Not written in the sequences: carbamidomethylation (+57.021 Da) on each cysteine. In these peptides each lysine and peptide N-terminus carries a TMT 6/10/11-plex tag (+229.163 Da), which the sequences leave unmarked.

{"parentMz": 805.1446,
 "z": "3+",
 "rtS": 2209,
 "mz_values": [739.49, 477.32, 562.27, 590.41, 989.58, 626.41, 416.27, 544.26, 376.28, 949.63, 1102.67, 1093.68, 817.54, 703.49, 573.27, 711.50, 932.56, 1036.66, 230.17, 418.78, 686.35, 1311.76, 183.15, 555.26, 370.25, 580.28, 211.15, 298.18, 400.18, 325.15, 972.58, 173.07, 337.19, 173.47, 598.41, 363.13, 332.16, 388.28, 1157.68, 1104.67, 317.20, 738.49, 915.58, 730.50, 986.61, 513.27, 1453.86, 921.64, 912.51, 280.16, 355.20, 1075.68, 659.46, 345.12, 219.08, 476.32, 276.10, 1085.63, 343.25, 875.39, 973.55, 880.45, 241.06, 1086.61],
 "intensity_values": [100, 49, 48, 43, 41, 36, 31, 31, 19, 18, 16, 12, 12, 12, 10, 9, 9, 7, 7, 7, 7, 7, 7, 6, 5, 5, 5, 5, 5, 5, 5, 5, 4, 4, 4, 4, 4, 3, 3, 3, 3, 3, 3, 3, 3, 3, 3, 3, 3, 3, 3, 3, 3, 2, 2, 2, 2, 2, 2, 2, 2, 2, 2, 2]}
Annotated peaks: 183.15 [int PI-28] | 211.15 [int PI] | 230.17 [tag ion] | 276.10 [int GW[Dioxidation]] | 280.16 [int PIS-18] | 298.18 [int PIS] | 317.20 [b1] | 332.16 [int W[Dioxidation]L] | 345.12 [int SGW[Dioxidation]-18] | 355.20 [int PISG] | 363.13 [int SGW[Dioxidation]] | 376.28 [y1] | 388.28 [a2] | 400.18 [int LGDN] | 416.27 [b2] | 477.32 [y2] | 573.27 [int PISGW[Dioxidation]] | 590.41 [y3] | 598.41 [a4] | 626.41 [b4] | 686.35 [int PISGW[Dioxidation]L] | 703.49 [y4] | 711.50 [a5] | 739.49 [b5] | 817.54 [y5] | 921.64 [a7] | 932.56 [y6] | 949.63 [b7] | 989.58 [y7] | 1036.66 [b8] | 1075.68 [b9-18] | 1085.63 [y8-17] | 1093.68 [b9] | 1102.67 [y8] | 1311.76 [b10]
Match: SVPILPISGW[Dioxidation]LGDNLITK
Confidence in the match: probable, 90%
Modifications: dioxidation on W10; Chemical formula: C106[13C]8H187N23[15N]2O31; Theoretical neutral mass: 2412.4034 Da; Bonds covered: 15 of 17; Precursor neutral mass: 2412.412 Da; Residues whose order the peaks leave open: P3-I4, P6-I7

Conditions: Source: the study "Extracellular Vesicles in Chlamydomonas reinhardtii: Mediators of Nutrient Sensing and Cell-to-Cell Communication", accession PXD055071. Material from Chlamydomonas reinhardtii was analysed. Cells grown in TAP or nitrogen-free TAP under continuous light at 25 °C; extracellular vesicles isolated from culture medium and proteins analysed by LC-MS/MS on an Orbitrap Fusion. Conditions of this sample: material: extracellular vesicles from culture medium. The peptides come from proteins digested with trypsin. These are HCD spectra acquired on Orbitrap Fusion.